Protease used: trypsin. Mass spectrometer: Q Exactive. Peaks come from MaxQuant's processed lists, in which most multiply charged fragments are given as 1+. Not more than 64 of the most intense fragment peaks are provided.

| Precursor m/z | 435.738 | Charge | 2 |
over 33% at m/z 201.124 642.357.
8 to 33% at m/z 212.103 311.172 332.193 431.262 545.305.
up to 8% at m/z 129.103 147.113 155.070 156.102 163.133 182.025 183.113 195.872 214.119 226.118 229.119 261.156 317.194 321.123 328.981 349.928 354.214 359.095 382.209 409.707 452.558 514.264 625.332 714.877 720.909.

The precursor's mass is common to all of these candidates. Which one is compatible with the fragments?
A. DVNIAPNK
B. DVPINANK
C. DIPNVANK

Option C.

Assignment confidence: 99%
Matched peaks:
129.103 → y1-H2O
147.113 → y1
201.124 → a2
212.103 → int. PN
214.119 → int. NV
229.119 → b2
261.156 → y2
311.172 → int. PNV
332.193 → y3
382.209 → int. PNVA
431.262 → y4
545.305 → y5
625.332 → y6-NH3
642.357 → y6